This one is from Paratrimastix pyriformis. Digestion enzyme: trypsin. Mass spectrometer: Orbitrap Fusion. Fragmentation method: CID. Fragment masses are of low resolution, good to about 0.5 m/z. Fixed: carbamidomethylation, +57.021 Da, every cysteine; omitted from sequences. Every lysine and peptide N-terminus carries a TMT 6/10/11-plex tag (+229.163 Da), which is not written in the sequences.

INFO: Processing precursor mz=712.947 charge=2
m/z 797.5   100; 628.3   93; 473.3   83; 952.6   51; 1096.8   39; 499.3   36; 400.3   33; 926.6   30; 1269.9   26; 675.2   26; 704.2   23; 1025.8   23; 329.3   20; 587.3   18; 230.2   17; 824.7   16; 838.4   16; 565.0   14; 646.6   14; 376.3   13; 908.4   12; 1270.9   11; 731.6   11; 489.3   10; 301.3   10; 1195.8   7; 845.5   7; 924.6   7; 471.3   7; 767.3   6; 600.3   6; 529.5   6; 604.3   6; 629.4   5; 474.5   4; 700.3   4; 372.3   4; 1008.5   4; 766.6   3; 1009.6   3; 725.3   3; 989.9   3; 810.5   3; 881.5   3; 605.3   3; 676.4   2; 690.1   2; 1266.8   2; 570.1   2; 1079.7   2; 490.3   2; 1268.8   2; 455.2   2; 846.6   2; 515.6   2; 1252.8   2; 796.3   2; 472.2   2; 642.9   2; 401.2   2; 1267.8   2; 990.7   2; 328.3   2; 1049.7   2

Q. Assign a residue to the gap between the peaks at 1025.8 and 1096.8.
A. The gap is 71.0, which matches alanine (A), residue mass 71.0.

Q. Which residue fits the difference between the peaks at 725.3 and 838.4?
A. Spacing 113.1 -> leucine or isoleucine (L/I), residue mass 113.1.

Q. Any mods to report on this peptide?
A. No, there is none to report.

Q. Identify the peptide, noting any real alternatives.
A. {"VAVEPLNPK": 0.99}

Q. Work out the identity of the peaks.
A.
301.3  a1
329.3  b1
372.3  a2
376.3  y1
400.3  b2
401.2  b2 isotope
471.3  a3
473.3  y2
499.3  b3
587.3  y3
628.3  b4
629.4  b4 isotope
700.3  y4
704.2  parent-H2O++
725.3  b5
797.5  y5
810.5  a6
838.4  b6
908.4  y6-H2O
924.6  a7
926.6  y6
952.6  b7
1025.8  y7
1049.7  b8
1079.7  y8-NH3
1096.8  y8

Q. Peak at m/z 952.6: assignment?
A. The signal at m/z 952.6 is annotated b7: the first 7 residues (VAVEPLN), charge 1+.

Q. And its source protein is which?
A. Small nuclear ribonucleoprotein component (PAPYR_3939, A0ABQ8UKZ9), residues 637 to 645.